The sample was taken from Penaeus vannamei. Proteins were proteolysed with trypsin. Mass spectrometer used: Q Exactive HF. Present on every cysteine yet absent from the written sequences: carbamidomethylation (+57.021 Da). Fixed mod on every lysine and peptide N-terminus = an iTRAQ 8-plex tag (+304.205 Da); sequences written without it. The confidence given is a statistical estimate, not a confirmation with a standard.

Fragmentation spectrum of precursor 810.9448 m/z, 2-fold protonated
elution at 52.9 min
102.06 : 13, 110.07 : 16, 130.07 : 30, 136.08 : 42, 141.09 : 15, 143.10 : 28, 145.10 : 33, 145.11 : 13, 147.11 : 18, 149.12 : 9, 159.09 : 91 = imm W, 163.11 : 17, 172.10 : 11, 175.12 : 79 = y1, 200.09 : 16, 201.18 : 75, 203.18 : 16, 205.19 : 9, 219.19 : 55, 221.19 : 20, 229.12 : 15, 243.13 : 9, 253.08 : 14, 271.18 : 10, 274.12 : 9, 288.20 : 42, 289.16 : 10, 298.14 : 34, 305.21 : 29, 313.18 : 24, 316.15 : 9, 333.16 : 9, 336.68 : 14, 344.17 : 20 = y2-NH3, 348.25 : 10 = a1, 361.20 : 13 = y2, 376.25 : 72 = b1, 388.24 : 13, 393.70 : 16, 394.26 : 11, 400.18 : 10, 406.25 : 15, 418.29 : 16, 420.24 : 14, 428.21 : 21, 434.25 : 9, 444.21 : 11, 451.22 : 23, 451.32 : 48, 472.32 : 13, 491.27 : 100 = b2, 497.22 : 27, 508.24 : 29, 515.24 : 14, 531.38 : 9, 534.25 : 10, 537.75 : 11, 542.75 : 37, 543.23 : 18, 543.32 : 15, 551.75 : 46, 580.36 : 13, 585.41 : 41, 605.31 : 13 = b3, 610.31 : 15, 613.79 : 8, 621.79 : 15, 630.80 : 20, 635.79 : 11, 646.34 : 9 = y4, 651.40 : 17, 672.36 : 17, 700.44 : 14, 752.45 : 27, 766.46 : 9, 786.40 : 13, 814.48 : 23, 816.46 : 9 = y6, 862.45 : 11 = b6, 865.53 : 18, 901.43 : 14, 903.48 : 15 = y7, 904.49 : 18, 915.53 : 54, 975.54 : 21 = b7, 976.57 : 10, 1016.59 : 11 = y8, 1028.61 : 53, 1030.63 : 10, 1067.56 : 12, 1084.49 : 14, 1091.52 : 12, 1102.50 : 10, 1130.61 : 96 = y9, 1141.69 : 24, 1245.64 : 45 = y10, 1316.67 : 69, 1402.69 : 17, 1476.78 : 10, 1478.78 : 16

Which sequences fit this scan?
  AN[+0.9840]NISGIWVWR: firm, 99%

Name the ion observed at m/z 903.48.
Ion: y7. m/z: 903.48. Corresponds to the last 7 residues (SGIWVWR), charge 1+.

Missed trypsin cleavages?
None.

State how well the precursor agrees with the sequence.
The theoretical m/z is 810.9436, which gives an error of +1.5 ppm.

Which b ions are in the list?
b1, b2, b3, b6 and b7.